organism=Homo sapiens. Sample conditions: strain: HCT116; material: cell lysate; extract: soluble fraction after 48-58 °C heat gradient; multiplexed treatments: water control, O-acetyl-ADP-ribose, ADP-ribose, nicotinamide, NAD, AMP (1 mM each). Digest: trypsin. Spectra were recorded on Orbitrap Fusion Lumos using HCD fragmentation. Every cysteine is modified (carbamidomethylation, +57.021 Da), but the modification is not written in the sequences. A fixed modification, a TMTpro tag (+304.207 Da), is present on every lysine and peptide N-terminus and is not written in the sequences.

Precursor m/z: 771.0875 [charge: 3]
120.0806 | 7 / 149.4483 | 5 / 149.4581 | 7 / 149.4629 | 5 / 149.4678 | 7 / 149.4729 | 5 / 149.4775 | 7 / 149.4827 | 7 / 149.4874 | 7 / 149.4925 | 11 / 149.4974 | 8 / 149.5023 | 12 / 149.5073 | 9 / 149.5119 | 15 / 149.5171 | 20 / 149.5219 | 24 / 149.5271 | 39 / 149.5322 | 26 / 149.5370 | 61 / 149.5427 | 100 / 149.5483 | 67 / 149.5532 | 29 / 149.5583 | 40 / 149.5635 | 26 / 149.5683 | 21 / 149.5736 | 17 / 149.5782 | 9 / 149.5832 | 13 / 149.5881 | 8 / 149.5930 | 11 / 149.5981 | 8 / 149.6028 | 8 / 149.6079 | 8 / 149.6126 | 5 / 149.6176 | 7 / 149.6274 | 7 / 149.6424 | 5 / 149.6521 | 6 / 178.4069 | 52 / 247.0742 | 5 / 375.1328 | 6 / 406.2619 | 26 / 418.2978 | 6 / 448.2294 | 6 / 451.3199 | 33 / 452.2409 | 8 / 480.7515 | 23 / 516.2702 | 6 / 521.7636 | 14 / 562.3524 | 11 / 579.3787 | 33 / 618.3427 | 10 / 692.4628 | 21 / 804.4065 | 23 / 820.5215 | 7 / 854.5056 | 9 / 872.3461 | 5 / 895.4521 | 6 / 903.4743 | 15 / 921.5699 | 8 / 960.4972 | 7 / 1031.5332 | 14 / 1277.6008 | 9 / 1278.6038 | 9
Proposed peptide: TPN[Deamidated]GEVGAMDLTQLQK
Match probability: 98%
Precursor mass error: +0.9 ppm; Explained intensity: 22%; Cleavages seen: 12 of 15; Protein: Golgin subfamily A member 1 (GOLGA1, Q92805); Location: 606-621; Taxon: Homo sapiens; Neutral mass: 2310.241 Da
Ions assigned: y1 = 451.3199 | y2 = 579.3787 | b1 = 406.2619 | b5 = 804.4065 | y3 = 692.4628 | b6 = 903.4743 | b8 = 1031.5332 | y2-NH3 = 562.3524 | b3 = 618.3427 | b10 M+1 = 1278.6038 | b10 = 1277.6008 | y5 = 921.5699 | y4 = 820.5215 | b7 = 960.4972 | int(GAMD) = 375.1328